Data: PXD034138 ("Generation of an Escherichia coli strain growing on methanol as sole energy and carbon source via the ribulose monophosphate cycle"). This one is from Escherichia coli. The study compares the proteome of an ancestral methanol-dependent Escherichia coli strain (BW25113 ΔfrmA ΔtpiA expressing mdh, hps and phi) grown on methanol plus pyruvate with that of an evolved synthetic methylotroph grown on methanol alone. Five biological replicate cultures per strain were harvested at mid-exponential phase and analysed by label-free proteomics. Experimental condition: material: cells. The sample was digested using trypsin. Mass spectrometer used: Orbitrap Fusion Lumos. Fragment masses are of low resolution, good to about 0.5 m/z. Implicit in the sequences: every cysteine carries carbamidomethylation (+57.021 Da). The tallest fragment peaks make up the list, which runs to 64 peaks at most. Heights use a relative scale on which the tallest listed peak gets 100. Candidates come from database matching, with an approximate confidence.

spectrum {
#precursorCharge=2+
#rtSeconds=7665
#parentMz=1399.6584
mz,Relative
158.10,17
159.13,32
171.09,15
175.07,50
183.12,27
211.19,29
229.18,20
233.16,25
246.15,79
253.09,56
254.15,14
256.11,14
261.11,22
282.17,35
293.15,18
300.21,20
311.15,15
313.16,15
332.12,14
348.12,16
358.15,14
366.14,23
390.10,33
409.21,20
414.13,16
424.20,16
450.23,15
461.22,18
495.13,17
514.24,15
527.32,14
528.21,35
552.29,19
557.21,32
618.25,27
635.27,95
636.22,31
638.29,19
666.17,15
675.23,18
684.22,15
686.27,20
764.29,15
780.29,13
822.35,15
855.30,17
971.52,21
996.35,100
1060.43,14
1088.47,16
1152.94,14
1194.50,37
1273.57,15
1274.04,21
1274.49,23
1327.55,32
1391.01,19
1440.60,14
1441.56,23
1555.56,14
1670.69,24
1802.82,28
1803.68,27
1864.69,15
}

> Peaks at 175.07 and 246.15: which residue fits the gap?
The interval measures 71.08 and matches alanine (A), residue mass 71.04.

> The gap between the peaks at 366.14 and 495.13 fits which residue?
With a residue mass of 129.04, glutamate (E) matches the gap of 128.99.

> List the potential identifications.
* HDIEGNRLFYLISEDMTEPYEAR 0.99

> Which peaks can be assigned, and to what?
996.35 = y8, 635.27 = y5, 246.15 = y2, 253.09 = b2, 175.07 = y1, 1327.55 = y11, 636.22 = y5 isotope, 1802.82 = b15, 618.25 = y5-NH3, 1803.68 = b15 isotope, 1670.69 = b14-NH3, 366.14 = b3, 1274.04 = y21²⁺, 229.18 = y2-NH3, 552.29 = b5, 638.29 = a6, 158.10 = y1-NH3, 495.13 = b4, 348.12 = b3-H2O, 666.17 = b6, 764.29 = y6, 822.35 = b7, 358.15 = y3-NH3, 1440.60 = y12